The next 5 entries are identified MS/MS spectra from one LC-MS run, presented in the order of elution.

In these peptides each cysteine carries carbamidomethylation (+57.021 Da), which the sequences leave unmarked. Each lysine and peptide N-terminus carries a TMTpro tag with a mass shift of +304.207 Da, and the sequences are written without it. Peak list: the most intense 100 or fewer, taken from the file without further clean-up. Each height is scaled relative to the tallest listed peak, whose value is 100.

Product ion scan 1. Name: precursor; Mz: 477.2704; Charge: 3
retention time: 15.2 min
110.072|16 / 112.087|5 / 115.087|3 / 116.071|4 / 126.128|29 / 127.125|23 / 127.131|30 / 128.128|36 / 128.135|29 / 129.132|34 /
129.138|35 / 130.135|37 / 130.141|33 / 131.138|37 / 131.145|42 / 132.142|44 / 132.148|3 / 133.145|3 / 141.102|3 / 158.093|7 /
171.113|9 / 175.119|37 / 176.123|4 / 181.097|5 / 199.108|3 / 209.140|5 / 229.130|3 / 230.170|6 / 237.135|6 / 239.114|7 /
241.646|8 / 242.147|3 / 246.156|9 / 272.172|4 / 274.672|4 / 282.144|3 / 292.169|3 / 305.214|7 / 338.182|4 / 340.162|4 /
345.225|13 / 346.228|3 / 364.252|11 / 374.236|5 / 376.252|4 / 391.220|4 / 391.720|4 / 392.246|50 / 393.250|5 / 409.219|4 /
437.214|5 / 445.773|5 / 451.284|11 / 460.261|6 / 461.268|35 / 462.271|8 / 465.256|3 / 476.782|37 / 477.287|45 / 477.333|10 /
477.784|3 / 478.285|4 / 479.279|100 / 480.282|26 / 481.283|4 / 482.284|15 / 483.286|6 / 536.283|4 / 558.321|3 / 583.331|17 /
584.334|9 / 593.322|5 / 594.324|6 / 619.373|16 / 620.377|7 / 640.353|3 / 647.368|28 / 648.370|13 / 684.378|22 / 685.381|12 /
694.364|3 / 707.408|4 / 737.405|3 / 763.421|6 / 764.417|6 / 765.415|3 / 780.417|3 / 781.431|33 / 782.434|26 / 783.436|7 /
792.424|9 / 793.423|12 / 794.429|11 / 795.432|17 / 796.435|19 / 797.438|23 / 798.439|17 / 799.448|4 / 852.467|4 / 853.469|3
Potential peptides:
1) SSPAPTTHVAR as its M+2 isotope	confident, 99%
Mods: only the fixed ones
Neutral mass: 1428.789 Da (M+2 peak)
Labelled peaks:
175.119 y(1)
246.156 y(2)
345.225 y(3)
482.284 y(4)
241.646 y(4)^2+
583.331 y(5)
292.169 y(5)^2+
684.378 y(6)
781.431 y(7)
391.220 y(7)^2+
852.467 y(8)
392.246 b(1)
479.279 b(2)
647.368 b(4)
158.093 y(1)-17
229.130 y(2)-17
465.256 y(4)-17
763.421 y(7)-18
461.268 b(2)-18
558.321 b(3)-18
364.252 a(1)
451.284 a(2)
619.373 a(4)
171.113 int VA
181.097 int PT-18
199.108 int PT
209.140 int HV-28
237.135 int HV
239.114 int TH
338.182 int THV
340.162 int TTH
409.219 int THVA
437.214 int PTTH
536.283 int PTTHV
110.072 imm H
112.087 imm R-17
305.214 whole tag
126.128 tag reporter
127.125 tag reporter
127.131 tag reporter
128.128 tag reporter
128.135 tag reporter
129.132 tag reporter
129.138 tag reporter
130.135 tag reporter
130.141 tag reporter
131.138 tag reporter
131.145 tag reporter
132.142 tag reporter
132.148 tag reporter
133.145 tag reporter
176.123 y(1) iso1
242.147 y(4)^2+ iso1
346.228 y(3) iso1
391.720 y(7)^2+ iso1
393.250 b(1) iso1
462.271 b(2)-18 iso1
480.282 b(2) iso1
481.283 b(2) iso2
483.286 y(4) iso1
584.334 y(5) iso1
620.377 a(4) iso1
648.370 b(4) iso1
685.381 y(6) iso1
782.434 y(7) iso1
783.436 y(7) iso2
853.469 y(8) iso1

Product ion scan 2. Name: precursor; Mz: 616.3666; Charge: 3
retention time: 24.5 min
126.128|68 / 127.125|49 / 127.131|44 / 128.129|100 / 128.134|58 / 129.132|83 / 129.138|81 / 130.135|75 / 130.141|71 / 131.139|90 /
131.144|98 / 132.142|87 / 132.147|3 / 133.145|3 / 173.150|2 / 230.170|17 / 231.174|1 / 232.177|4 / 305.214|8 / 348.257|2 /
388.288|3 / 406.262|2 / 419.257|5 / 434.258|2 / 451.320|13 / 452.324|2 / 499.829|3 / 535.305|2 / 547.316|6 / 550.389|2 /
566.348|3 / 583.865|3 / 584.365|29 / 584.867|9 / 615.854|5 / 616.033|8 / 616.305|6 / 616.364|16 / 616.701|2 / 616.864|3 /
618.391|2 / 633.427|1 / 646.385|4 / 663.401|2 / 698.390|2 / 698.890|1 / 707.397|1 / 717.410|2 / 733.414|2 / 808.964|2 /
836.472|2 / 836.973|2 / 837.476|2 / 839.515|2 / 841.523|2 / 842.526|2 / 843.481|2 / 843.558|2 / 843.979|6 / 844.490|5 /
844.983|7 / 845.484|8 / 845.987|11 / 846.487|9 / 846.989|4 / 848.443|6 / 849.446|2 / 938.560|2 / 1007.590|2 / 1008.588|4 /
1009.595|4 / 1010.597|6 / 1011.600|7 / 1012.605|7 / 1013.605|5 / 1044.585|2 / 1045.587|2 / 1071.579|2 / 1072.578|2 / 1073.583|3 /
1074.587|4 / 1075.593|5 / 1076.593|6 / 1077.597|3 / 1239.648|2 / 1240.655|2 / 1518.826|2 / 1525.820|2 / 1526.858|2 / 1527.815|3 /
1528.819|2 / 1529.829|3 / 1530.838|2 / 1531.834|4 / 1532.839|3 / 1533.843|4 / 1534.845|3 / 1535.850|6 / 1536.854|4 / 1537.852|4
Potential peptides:
1) NQVSDKDK as its M+1 isotope	confident, 99%
Mods: only the fixed ones
Neutral mass: 1846.078 Da (M+1 peak)
Labelled peaks:
451.320 y(1)
566.348 y(2)
499.829 y(3)^2+
419.257 b(1)
547.316 b(2)
646.385 b(3)
733.414 b(4)
848.443 b(5)
698.390 b(7)^2+
618.391 a(3)
616.033 p^3+
305.214 whole tag
126.128 tag reporter
127.125 tag reporter
127.131 tag reporter
128.129 tag reporter
128.134 tag reporter
129.132 tag reporter
129.138 tag reporter
130.135 tag reporter
130.141 tag reporter
131.139 tag reporter
131.144 tag reporter
132.142 tag reporter
132.147 tag reporter
133.145 tag reporter
452.324 y(1) iso1
616.364 p^3+ iso1
616.701 p^3+ iso2
698.890 b(7)^2+ iso1
849.446 b(5) iso1

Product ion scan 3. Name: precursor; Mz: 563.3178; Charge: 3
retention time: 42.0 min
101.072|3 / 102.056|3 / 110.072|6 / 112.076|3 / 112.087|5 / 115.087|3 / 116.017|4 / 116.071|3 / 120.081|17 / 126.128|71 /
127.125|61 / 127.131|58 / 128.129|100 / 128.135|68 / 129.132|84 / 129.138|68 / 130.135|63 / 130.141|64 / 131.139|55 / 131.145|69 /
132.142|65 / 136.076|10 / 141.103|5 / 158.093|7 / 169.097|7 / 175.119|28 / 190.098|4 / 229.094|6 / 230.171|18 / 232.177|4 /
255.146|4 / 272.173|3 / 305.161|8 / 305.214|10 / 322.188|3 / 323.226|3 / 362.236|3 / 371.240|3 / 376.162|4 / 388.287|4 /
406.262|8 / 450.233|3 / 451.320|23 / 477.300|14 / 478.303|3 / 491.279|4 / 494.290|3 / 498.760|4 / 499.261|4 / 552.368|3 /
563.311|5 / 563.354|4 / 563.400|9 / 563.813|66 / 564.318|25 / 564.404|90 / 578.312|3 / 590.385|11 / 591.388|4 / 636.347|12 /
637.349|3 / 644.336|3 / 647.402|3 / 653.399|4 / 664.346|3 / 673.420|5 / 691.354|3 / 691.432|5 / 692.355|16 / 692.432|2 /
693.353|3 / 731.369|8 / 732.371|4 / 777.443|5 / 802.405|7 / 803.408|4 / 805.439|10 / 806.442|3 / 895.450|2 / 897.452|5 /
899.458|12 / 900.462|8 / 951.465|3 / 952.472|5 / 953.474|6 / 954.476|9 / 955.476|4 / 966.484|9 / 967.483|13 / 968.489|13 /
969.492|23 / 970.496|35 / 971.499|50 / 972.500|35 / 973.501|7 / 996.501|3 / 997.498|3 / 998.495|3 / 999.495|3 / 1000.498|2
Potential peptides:
1) TALTPPASGSEVPR as its M+1 isotope	confident, 99%
Mods: only the fixed ones
Neutral mass: 1686.932 Da (M+1 peak)
Labelled peaks:
175.119 y(1)
272.173 y(2)
371.240 y(3)
644.336 y(6)
731.369 y(7)
802.405 y(8)
899.458 y(9)
450.233 y(9)^2+
498.760 y(10)^2+
406.262 b(1)
477.300 b(2)
590.385 b(3)
691.432 b(4)
158.093 y(1)-17
255.146 y(2)-17
673.420 b(4)-18
102.056 imm E
112.087 imm R-17
305.214 whole tag
126.128 tag reporter
127.125 tag reporter
127.131 tag reporter
128.129 tag reporter
128.135 tag reporter
129.132 tag reporter
129.138 tag reporter
130.135 tag reporter
130.141 tag reporter
131.139 tag reporter
131.145 tag reporter
132.142 tag reporter
478.303 b(2) iso1
499.261 y(10)^2+ iso1
591.388 b(3) iso1
692.432 b(4) iso1
732.371 y(7) iso1
803.408 y(8) iso1
900.462 y(9) iso1

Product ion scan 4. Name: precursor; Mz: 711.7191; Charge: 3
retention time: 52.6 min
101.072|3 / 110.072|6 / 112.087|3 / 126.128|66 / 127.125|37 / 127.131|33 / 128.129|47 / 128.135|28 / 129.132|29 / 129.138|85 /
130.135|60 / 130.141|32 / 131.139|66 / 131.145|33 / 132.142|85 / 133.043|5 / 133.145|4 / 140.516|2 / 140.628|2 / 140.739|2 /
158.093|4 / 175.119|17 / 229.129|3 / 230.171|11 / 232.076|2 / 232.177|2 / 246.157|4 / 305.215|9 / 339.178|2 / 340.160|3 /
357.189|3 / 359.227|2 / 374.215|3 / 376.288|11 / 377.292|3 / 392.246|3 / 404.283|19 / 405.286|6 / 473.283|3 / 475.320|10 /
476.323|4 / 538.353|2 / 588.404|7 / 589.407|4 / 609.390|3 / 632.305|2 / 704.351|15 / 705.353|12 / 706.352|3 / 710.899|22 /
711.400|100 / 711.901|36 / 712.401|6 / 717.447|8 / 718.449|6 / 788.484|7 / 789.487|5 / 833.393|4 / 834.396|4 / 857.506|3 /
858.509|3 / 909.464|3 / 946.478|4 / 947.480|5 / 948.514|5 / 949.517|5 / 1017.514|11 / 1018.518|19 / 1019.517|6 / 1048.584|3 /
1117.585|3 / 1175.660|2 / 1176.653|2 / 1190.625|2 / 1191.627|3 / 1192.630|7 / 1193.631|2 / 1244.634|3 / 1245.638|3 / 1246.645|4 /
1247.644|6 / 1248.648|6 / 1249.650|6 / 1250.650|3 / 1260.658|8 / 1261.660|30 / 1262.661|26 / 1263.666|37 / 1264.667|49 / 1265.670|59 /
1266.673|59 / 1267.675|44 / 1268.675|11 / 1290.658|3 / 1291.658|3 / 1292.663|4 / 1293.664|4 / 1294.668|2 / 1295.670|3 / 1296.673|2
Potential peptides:
1) SPYQEHTDFLASK as its M+2 isotope	probable, 90%
Mods: only the fixed ones
Neutral mass: 2132.135 Da (M+2 peak)
Labelled peaks:
538.353 y(2)
609.390 y(3)
392.246 b(1)
909.464 b(5)
101.072 imm Q
110.072 imm H
305.215 whole tag
126.128 tag reporter
127.125 tag reporter
127.131 tag reporter
128.129 tag reporter
128.135 tag reporter
129.132 tag reporter
129.138 tag reporter
130.135 tag reporter
130.141 tag reporter
131.139 tag reporter
131.145 tag reporter
132.142 tag reporter
133.145 tag reporter

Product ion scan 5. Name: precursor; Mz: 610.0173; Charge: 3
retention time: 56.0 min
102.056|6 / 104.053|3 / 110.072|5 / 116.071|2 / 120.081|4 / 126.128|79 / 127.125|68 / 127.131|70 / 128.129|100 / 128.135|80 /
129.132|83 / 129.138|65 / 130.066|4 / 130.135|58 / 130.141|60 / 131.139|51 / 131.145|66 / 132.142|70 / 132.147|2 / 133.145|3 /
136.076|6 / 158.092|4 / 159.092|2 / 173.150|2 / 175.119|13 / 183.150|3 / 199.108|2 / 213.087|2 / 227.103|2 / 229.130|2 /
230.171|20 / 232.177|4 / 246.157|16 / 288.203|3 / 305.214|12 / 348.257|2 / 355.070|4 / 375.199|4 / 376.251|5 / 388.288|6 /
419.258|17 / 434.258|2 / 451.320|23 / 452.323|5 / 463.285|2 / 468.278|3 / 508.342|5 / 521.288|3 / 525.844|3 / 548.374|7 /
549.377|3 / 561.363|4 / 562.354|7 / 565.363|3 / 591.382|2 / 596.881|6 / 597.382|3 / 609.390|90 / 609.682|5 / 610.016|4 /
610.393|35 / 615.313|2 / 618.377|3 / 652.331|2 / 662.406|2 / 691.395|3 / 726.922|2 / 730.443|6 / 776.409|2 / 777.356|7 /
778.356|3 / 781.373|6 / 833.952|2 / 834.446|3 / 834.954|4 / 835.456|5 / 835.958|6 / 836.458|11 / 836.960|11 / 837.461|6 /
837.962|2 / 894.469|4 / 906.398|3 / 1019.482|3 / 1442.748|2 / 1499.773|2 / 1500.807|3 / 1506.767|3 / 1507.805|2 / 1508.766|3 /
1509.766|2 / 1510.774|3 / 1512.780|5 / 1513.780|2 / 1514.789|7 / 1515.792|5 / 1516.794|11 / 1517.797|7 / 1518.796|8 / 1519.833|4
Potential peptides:
1) AKIEAAMEEAR as its M+1 isotope	confident, 99%
Mods: only the fixed ones
Neutral mass: 1827.030 Da (M+1 peak)
Labelled peaks:
175.119 y(1)
246.157 y(2)
375.199 y(3)
777.356 y(7)
906.398 y(8)
1019.482 y(9)
376.251 b(1)
525.844 b(4)^2+
561.363 b(5)^2+
596.881 b(6)^2+
662.406 b(7)^2+
726.922 b(8)^2+
158.092 y(1)-17
229.130 y(2)-17
348.257 a(1)
609.682 p^3+
102.056 imm E
104.053 imm M
305.214 whole tag
126.128 tag reporter
127.125 tag reporter
127.131 tag reporter
128.129 tag reporter
128.135 tag reporter
129.132 tag reporter
129.138 tag reporter
130.135 tag reporter
130.141 tag reporter
131.139 tag reporter
131.145 tag reporter
132.142 tag reporter
132.147 tag reporter
133.145 tag reporter
597.382 b(6)^2+ iso1
610.016 p^3+ iso1
778.356 y(7) iso1

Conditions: The sample is from Arabidopsis thaliana. The study asks how autophagy contributes to acquired thermotolerance in Arabidopsis lacking the HSP70 co-chaperone FES1a. atg7 and atg7 fes1a seedlings were heat-acclimated, exposed to lethal heat stress and allowed to recover for 24 h, with unstressed seedlings as controls, in three biological replicates. Proteomes were compared by TMT quantitative proteomics. Nine-day-old seedlings were lysed in SDT buffer, digested with trypsin by FASP, and 100 µg peptides per sample were TMT-labelled. The pooled peptides were fractionated and analysed by LC-MS/MS on a Q Exactive HF. Sample conditions: material: seedlings; medium: MS solid medium. Protease: trypsin. How were the spectra acquired? On Q Exactive HF, using HCD.